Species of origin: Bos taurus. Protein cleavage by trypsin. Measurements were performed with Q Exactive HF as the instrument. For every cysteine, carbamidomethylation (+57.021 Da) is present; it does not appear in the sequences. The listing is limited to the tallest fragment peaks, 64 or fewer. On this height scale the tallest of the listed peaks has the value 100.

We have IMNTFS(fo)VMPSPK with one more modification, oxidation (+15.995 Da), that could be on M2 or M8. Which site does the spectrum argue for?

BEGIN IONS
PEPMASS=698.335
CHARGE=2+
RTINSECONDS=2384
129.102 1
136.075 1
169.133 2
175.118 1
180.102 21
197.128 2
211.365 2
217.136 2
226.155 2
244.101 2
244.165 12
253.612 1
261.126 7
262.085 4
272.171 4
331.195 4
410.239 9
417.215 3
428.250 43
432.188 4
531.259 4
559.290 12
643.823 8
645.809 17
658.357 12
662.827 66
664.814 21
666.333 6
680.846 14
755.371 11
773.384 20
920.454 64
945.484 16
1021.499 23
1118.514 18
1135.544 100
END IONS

Localized to M2: IM(ox)NTFS(fo)VMPSPK. When tested against y(8)+ at 920.454, y(9)+ at 1021.499 and y(10)+ at 1135.544, the placement at M2 holds and the placement at M8 does not.

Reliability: very likely
Peaks accounted for: 129.102: y(1)-H2O+; 197.128: b(2)-CH4SO+; 226.155: y(2)-H2O+; 244.165: y(2)+; 261.126: b(2)+; 262.085: internal M(ox)N; 331.195: y(3)+; 410.239: y(4)-H2O+; 428.250: y(4)+; 559.290: y(5)+; 658.357: y(6)+; 666.333: p-CH4SO++; 755.371: y(7)-H2O+; 773.384: y(7)+; 920.454: y(8)+; 1021.499: y(9)+; 1118.514: y(10)-NH3+; 1135.544: y(10)+